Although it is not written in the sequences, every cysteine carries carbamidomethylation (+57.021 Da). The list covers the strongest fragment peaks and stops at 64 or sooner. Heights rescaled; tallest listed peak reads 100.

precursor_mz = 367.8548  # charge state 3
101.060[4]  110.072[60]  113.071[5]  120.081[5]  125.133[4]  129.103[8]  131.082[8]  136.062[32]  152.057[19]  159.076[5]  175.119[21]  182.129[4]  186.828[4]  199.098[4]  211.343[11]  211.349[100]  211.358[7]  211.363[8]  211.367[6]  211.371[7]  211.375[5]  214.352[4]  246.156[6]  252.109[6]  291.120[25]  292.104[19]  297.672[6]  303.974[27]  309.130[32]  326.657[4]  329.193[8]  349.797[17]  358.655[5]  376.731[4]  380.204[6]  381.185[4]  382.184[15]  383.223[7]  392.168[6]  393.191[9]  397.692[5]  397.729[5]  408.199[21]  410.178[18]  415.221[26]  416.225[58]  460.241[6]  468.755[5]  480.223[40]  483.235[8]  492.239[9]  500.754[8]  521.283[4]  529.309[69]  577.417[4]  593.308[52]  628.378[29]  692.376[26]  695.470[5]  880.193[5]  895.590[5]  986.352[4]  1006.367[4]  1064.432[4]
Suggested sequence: TGNHVLSM[Oxidation]AR (confidence 99%)
PTMs: oxidation on M8
Error: +2.6 ppm
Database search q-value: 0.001
Source protein: Copine-5 (Cpne5, Q8JZW4)
Species: Mus musculus
Measured neutral mass: 1100.543 Da
Annotated peaks: 175.119 [y1]; 246.156 [y2]; 393.191 [y3]; 480.223 [y4]; 593.308 [y5]; 692.376 [y6]; 415.221 [y7^2+]; 500.754 [y9^2+]; 159.076 [b2]; 410.178 [b4]; 329.193 [y3-64]; 416.225 [y4-64]; 529.309 [y5-64]; 628.378 [y6-64]; 383.223 [y7-64^2+]; 468.755 [y9-64^2+]; 492.239 [y9-17^2+]; 392.168 [b4-18]; 131.082 [a2]; 382.184 [a4]; 309.130 [int(GNH)]; 408.199 [int(GNHV)]; 110.072 [H immonium]

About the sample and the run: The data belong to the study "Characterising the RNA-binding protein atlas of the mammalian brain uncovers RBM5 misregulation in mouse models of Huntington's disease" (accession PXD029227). The sample material stems from Mus musculus. The sample: material: brain hemisphere dissociated cells; genotype: wild type (R6/2 littermate); treatment: not cross-linked; extract: oligo(dT) pull-down of RNA-bound peptides; method: Q Exactive HF, C18 nanoLC, DDA. Digested with trypsin. Fragmentation mode: HCD.